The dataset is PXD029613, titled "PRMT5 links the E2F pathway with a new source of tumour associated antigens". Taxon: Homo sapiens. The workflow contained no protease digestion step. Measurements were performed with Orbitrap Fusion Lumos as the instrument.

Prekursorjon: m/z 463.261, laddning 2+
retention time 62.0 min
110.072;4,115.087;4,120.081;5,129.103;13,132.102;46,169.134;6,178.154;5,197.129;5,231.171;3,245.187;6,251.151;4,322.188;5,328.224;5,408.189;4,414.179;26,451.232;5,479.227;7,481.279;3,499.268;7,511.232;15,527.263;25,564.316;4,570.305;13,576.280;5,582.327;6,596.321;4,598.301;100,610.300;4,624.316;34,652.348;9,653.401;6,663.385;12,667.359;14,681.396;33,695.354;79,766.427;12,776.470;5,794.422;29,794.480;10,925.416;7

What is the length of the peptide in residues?
8 residues.

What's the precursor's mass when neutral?
Using (m/z − 1.00728) × 2, the mass is 924.507 Da.

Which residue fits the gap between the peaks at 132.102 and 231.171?
The step is 99.069; valine (V) has residue mass 99.068 and matches it.

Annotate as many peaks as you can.
  132.102 y1 +L
  231.171 y2 +V
  328.224 y3 +P
  414.179 b3 +FEH
  527.263 b4 +L
  598.301 b5 +A
  695.354 b6 +P
  794.422 b7 +V
  499.268 a4
  570.305 a5
  667.359 a6
  766.427 a7
  169.134 int(PV-CO)
  197.129 int(PV)
  251.151 int(HL)
  322.188 int(HLA)
  451.232 int(EHLA)
  110.072 immonium H
  120.081 immonium F

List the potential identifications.
FEHLAPVL
P(correct): 0.99

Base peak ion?
The ion observed at m/z 598.301 is b5. It represents the first 5 residues (FEHLA), charge 1+.

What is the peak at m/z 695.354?
Ion: b6. m/z: 695.354. Corresponds to the first 6 residues (FEHLAP), charge 1+.